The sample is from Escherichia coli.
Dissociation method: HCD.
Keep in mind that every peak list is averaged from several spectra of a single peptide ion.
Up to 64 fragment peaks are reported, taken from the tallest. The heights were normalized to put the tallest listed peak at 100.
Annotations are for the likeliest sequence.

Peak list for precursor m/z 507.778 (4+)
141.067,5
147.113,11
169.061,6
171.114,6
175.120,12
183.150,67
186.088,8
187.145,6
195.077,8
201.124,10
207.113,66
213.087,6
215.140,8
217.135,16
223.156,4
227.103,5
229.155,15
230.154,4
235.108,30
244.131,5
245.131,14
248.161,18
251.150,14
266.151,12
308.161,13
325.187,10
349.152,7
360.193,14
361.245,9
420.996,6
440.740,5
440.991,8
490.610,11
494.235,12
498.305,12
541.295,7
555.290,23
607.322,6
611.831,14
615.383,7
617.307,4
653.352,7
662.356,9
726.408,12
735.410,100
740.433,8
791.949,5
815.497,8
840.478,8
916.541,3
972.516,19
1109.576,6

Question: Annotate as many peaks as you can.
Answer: y12++ (735.410); a2+ (207.113); b2+ (235.108); y2+ (248.161); internal-HL (251.150); y12-H2O++ (726.408); y4+ (498.305); y1+ (147.113); y12+++ (490.610); internal-NPI (325.187); y3+ (361.245); y14++ (840.478); internal-LT (215.140); internal-AN (186.088); y6+ (740.433); b3+ (349.152); internal-LT-CO (187.145); y13++ (791.949); internal-HL-CO (223.156); internal-PSREF (617.307); y2-H2O+ (230.154)

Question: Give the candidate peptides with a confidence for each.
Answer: YANPIPSREFILEHLTK (prob. 99%)

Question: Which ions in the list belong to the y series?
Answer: y1, y2, y3, y4, y6, y12, y13 and y14.

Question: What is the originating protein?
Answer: Ribonuclease R (rnr, P21499), residues 14 to 30.

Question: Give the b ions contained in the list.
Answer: b2 and b3.

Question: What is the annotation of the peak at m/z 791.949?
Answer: Peak at m/z 791.949, assigned y13++: the last 13 residues (IPSREFILEHLTK), charge 2+.